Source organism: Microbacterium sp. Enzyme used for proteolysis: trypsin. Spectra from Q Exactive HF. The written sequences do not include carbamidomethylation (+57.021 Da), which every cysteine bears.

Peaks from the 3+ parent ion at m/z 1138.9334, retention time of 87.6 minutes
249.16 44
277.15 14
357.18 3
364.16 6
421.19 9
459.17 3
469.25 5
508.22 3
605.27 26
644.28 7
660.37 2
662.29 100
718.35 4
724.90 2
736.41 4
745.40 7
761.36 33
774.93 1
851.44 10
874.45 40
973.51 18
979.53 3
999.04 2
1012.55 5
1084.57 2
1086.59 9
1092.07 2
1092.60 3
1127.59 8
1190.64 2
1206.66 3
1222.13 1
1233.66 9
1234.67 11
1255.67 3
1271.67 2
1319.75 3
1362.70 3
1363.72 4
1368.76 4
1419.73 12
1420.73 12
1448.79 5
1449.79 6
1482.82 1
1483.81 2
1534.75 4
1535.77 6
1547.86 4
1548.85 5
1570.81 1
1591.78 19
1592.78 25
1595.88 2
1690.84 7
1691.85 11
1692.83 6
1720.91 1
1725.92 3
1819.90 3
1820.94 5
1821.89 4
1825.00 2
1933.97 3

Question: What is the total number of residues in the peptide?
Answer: 33 residues in total.

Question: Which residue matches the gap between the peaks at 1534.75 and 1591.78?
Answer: The interval measures 57.03 and matches glycine (G), residue mass 57.02.

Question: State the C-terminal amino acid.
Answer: Lysine (K)

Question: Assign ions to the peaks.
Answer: y3 +CGK at 364.16 | y4 +G at 421.19 | y5 +S at 508.22 | y6 +P at 605.27 | y7 +G at 662.29 | y8 +V at 761.36 | y9 +L at 874.45 | y10 +V at 973.51 | y11 +L at 1086.59 | y12 +F at 1233.66 | y13 +E at 1362.70 | y14 +G at 1419.73 | y15 +D at 1534.75 | y16 +G at 1591.78 | y17 +V at 1690.84 | y18 +E at 1819.90 | b2 +LY at 277.15 | b7 at 745.40 | b10 +PAV at 1012.55 | b11 +D at 1127.59 | b12 +K at 1255.67 | b13 +L at 1368.76 | b14 +N at 1482.82 | b15 +L at 1595.88 | y7-18 at 644.28 | a2 at 249.16 | internal NLE at 357.18 | internal PSGCG at 459.17 | internal PGGTR at 469.25 | y12+i at 1234.67 | y13+i at 1363.72 | y14+i at 1420.73 | b14+i at 1483.81 | y16+i at 1592.78 | y17+i at 1691.85

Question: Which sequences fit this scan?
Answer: LYPGGTRPAVDKLNLEVGDGEFLVLVGPSGCGK (99%)

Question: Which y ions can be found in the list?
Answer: y3, y4, y5, y6, y7, y8, y9, y10, y11, y12, y13, y14, y15, y16, y17 and y18.

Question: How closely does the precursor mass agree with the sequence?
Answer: The calculated value is m/z 1138.9291, and the resulting error is +3.8 ppm.

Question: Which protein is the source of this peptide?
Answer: Sn-glycerol-3-phosphate ABC transporter ATP-binding protein UgpC (ugpC, A0ACD4B422, Microbacterium maritypicum), residues 12 to 44; it is shared, with other genes numbering 1.